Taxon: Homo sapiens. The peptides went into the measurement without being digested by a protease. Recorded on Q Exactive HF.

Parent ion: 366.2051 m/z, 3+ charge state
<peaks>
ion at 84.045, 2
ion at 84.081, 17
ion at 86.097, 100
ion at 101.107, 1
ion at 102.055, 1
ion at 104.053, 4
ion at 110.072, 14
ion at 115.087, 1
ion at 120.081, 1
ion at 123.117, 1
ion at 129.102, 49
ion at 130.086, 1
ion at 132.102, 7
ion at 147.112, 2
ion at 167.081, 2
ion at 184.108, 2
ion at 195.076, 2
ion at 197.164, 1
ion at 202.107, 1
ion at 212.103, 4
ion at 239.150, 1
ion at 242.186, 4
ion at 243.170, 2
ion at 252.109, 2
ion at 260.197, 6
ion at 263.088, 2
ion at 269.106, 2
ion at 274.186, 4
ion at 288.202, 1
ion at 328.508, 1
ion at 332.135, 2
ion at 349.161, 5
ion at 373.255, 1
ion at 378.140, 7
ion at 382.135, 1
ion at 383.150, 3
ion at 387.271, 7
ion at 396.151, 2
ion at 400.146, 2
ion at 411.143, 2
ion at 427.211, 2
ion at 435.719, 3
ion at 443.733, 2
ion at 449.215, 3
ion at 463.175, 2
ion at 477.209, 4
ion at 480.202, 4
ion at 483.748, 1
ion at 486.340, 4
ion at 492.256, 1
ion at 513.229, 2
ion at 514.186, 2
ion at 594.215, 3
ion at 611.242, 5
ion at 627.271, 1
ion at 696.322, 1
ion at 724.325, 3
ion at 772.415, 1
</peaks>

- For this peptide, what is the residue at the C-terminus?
  Leucine or isoleucine, i.e. L/I.

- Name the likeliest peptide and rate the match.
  {"LPNHMMLKI": "99%"}

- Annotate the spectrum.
  84.081 (K-17 immonium); 86.097 (L/I immonium); 101.107 (K immonium); 104.053 (M immonium); 110.072 (H immonium); 132.102 (y1); 184.108 (int. PN-28); 212.103 (int. PN); 242.186 (y2-18); 243.170 (y2-17); 252.109 (int. NH); 260.197 (y2); 263.088 (int. MM); 269.106 (int. HM); 328.508 (y8^3); 349.161 (int. PNH); 383.150 (int. NHM); 400.146 (int. HMM); 443.733 (y7^2); 480.202 (int. PNHM); 483.748 (y8-17^2); 492.256 (y8^2); 513.229 (int. HMML); 514.186 (int. NHMM); 611.242 (int. PNHMM); 724.325 (b6); 772.415 (y6)